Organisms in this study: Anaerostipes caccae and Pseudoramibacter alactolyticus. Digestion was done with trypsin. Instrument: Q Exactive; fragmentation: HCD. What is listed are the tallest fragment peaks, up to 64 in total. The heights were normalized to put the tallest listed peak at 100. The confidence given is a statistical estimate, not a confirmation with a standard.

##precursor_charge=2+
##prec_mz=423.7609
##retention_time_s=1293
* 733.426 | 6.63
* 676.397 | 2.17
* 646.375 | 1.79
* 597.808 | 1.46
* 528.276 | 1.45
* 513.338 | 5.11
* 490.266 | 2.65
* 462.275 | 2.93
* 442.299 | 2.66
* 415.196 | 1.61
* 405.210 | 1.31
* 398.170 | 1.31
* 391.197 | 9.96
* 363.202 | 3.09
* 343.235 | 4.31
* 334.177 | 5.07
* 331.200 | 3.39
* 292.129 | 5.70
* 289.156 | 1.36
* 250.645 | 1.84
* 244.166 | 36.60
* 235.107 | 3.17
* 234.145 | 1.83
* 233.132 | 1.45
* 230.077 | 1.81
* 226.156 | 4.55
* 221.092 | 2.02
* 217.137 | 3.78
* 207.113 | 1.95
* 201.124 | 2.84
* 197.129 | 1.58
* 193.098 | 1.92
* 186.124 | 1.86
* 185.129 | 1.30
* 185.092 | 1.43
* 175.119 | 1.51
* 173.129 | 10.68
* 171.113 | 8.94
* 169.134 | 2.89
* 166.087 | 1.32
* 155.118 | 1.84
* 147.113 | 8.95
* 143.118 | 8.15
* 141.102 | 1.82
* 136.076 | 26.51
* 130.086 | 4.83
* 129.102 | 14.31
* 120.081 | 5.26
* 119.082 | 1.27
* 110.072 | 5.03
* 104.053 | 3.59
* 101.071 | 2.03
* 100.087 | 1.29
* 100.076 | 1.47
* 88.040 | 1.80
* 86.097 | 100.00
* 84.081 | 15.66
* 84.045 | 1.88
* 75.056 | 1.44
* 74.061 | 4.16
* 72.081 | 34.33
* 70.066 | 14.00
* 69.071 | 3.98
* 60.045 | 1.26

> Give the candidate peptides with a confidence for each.
- LGYAVVPK, near certain, 99%

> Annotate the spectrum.
P immonium at 70.066, V immonium at 72.081, K-NH3 immonium at 84.081, L/I immonium at 86.097, y1-H2O at 129.102, y1-NH3 at 130.086, Y immonium at 136.076, a2 at 143.118, y1 at 147.113, int(VP-CO) at 169.134, b2 at 171.113, int(GY-CO) at 193.098, int(VP) at 197.129, int(YA-CO) at 207.113, int(GY) at 221.092, y2-H2O at 226.156, int(YA) at 235.107, y2 at 244.166, int(GYA) at 292.129, b3 at 334.177, y3 at 343.235, int(GYAV) at 391.197, b4 at 405.210, y4 at 442.299, y5 at 513.338, y6 at 676.397, y7 at 733.426

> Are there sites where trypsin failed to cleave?
Missed cleavages: none.